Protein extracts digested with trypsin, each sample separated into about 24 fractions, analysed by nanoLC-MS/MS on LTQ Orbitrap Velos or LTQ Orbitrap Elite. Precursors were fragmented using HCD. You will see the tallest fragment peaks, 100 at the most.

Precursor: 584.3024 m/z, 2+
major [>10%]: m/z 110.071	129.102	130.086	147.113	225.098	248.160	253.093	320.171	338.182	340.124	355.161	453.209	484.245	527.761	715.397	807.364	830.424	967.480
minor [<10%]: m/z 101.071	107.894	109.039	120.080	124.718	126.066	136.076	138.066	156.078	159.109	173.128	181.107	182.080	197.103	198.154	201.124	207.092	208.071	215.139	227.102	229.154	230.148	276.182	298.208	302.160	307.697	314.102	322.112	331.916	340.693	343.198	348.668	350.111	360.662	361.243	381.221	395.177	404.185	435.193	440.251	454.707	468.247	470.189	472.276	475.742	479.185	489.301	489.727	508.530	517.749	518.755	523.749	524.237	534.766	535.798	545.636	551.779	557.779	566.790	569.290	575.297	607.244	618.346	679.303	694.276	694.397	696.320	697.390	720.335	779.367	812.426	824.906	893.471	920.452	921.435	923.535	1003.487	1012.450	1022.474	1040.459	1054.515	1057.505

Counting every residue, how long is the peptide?
The peptide has 10 residues.

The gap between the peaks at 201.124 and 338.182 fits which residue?
The difference is 137.058, which corresponds to histidine (H), residue mass 137.059.

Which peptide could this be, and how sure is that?
LSHDPEQLTK
Reliability: high, 99%

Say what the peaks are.
| m/z | ion |
|---|---|
| 101.07 | imm(Q) |
| 110.07 | imm(H) |
| 129.10 | y1-H2O |
| 130.09 | y1-NH3 |
| 147.11 | y1 |
| 173.13 | a2 |
| 197.10 | internal-SH-CO |
| 201.12 | b2 |
| 215.14 | internal-LT |
| 225.10 | internal-SH |
| 227.10 | internal-PE |
| 230.15 | y2-H2O |
| 248.16 | y2 |
| 253.09 | internal-HD |
| 320.17 | b3-H2O |
| 322.11 | internal-SHD-H2O |
| 338.18 | b3 |
| 340.12 | internal-SHD |
| 343.20 | internal-QLT |
| 355.16 | internal-PEQ |
| 361.24 | y3 |
| 395.18 | b7-H2O^2 |
| 404.19 | b7^2 |
| 435.19 | b4-H2O |
| 453.21 | b4 |
| 468.25 | internal-PEQL |
| 470.19 | internal-DPEQ |
| 472.28 | y4-NH3 |
| 479.19 | internal-HDPE |
| 484.25 | y8^2 |
| 489.30 | y4 |
| 518.76 | y9-H2O^2 |
| 527.76 | y9^2 |
| 569.29 | internal-PEQLT |
| 575.30 | p-H2O^2 |
| 618.35 | y5 |
| 679.30 | b6 |
| 697.39 | y6-H2O |
| 715.40 | y6 |
| 779.37 | a7 |
| 807.36 | b7 |
| 830.42 | y7 |
| 920.45 | b8 |
| 967.48 | y8 |
| 1003.49 | b9-H2O |
| 1054.52 | y9 |

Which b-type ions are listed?
b2, b3, b4, b6, b7 and b8.